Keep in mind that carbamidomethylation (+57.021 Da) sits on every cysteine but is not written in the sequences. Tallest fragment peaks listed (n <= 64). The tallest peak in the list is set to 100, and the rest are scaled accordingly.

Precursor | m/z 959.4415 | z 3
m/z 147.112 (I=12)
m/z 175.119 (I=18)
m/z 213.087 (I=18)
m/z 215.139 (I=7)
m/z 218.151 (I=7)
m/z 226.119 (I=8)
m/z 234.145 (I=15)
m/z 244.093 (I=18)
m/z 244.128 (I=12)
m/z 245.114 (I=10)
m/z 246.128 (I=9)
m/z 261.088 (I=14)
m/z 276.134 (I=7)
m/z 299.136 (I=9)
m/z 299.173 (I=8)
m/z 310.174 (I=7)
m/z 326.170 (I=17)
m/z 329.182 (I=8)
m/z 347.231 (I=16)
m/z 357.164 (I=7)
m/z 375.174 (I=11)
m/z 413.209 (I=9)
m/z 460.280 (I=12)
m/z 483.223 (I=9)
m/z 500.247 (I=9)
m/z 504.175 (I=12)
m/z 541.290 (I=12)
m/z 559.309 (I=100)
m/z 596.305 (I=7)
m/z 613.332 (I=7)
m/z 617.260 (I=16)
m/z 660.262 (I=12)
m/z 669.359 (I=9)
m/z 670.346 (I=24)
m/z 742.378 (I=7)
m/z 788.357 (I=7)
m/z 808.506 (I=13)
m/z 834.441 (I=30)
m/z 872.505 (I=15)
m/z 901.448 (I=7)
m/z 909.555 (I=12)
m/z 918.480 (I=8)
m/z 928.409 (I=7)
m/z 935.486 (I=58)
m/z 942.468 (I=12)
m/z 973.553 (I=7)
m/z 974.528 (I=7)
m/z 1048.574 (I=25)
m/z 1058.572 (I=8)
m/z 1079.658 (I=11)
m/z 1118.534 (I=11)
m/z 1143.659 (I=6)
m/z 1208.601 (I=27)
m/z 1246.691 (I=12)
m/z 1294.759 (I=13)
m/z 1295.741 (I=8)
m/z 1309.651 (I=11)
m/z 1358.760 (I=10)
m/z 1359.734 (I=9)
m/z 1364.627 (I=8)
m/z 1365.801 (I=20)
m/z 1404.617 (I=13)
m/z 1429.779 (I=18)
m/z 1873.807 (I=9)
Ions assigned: 147.112 is y1 +K | 234.145 is y2 +S | 347.231 is y3 +L | 559.309 is y5 +PD | 834.441 is y7 +FQ | 935.486 is y8 +T | 1048.574 is y9 +I | 1208.601 is y10 +C | 1309.651 is y11 +T | 244.093 is b3 +AGD | 504.175 is b5 +ME | 617.260 is b6 +L | 1404.617 is b13 | 669.359 is y6-H2O | 670.346 is y6-NH3 | 213.087 is int. PD | 215.139 is int. IT | 226.119 is int. QP | 276.134 is int. FQ | 326.170 is int. PDL | 660.262 is int. PFNGED
Best candidate: AGDMELKPFNGEDYTCITFQPDLSK
Chance of being right: 99%
Modified residues: only the fixed ones
Precursor mass error: -0.6 ppm
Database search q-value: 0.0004
Protein: DNA topoisomerase 2-alpha (TOP2A, P41515)
Location: 200-224
Order not fixed by the main ion series: A1-D3, M4-E5, K7-D13, F19-Q20, P21-D22

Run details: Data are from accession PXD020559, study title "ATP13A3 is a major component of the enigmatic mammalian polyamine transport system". The sample was taken from Cricetulus griseus. Sample details: strain: CHO cells; material: cells; extract: membrane fraction. The digest was prepared with trypsin. Spectrometer: Q Exactive HF. Where isotope peaks gave a fragment's charge, it was converted to its singly charged m/z.